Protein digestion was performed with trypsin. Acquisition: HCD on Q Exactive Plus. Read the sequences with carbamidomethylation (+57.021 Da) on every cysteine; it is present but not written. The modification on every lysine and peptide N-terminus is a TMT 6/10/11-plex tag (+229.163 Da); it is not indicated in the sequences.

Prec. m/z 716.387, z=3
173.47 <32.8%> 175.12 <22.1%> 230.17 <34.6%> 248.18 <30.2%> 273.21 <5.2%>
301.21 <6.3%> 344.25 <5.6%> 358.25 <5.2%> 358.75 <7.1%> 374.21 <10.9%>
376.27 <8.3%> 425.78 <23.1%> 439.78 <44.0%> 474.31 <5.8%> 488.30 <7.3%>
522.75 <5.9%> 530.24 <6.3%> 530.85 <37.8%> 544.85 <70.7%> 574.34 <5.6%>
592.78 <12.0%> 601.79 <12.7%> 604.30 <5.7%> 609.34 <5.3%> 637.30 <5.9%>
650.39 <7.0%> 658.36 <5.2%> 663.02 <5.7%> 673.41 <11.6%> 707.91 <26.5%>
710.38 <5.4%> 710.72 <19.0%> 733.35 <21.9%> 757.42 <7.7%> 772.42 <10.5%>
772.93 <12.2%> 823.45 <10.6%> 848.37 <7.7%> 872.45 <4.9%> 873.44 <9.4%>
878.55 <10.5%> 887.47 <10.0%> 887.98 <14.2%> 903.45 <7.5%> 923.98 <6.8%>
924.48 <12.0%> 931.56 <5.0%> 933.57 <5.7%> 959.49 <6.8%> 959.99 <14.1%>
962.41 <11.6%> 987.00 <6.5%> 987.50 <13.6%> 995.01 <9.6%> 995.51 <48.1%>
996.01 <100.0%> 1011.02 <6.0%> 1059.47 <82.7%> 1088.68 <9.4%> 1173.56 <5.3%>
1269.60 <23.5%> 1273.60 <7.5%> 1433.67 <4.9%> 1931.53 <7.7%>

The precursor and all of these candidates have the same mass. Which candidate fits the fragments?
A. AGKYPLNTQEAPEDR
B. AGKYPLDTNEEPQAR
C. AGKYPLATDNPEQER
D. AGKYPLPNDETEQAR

It's D: AGKYPLPNDETEQAR.

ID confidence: secure
Peaks accounted for:
  175.12 y1
  230.17 cleaved tag
  273.21 a1
  301.21 b1
  358.25 b3(2+)
  374.21 y3
  439.78 b4(2+)
  488.30 b5(2+)
  530.24 y9(2+)
  544.85 b6(2+)
  604.30 y5
  650.39 b8(2+)
  707.91 b9(2+)
  710.38 precursor-18(3+)
  710.72 precursor-17(3+)
  733.35 y6
  772.42 b10(2+)
  772.93 b10(2+)+i
  848.37 y7
  878.55 b4
  887.47 b12(2+)
  923.98 y14(2+)
  924.48 y14(2+)+i
  962.41 y8
  1059.47 y9
  1088.68 b6
  1269.60 y11